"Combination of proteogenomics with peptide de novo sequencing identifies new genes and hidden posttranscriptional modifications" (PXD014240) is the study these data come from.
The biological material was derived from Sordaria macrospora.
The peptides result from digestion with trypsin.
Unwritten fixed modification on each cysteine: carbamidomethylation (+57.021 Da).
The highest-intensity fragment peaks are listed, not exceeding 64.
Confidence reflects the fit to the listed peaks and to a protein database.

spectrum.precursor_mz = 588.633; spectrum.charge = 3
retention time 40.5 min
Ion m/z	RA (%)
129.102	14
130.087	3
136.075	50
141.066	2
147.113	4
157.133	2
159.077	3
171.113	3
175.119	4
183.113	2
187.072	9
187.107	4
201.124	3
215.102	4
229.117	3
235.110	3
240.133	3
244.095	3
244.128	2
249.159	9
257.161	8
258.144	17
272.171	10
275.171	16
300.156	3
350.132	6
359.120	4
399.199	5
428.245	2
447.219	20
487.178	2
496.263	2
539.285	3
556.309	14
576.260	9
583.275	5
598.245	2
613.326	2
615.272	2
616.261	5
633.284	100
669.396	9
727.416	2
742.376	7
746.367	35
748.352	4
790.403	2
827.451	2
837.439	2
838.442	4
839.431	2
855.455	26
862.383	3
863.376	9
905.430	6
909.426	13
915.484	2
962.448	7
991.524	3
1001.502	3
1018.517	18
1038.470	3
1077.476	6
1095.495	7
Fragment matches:
mz,ion
147.113,y1 +K
275.171,y2 +Q
447.219,y4 +GD
576.260,y5 +E
633.284,y6 +G
746.367,y7 +L
909.426,y8 +Y
1038.470,y9 +E
1095.495,y10 +G
229.117,b2 +LD
428.245,b4 +KA
556.309,b5 +Q
669.396,b6 +I
855.455,b8 +GE
1018.517,b9 +Y
129.102,y1-H2O
130.087,y1-NH3
257.161,y2-H2O
258.144,y2-NH3
615.272,y6-H2O
616.261,y6-NH3
1077.476,y10-H2O
539.285,b5-NH3
837.439,b8-H2O
1001.502,b9-NH3
201.124,a2
159.077,GE-CO internal
171.113,IG internal
187.072,GE internal
244.095,DQ internal
244.128,DK internal
300.156,IGE internal
350.132,GEY internal
359.120,GEGD internal
136.075,Y immonium
Proposed peptide: LDKAQIGEYLGEGDQK (prob. 0.99)
Mods: none | From protein: SEC7 domain-containing protein (SMACR_09048, A0A8S8ZE57) | Location: 685-700 | Protein's organism: Sordaria macrospora | Stretches of unproven order: L1-D2, K3-A4, G13-D14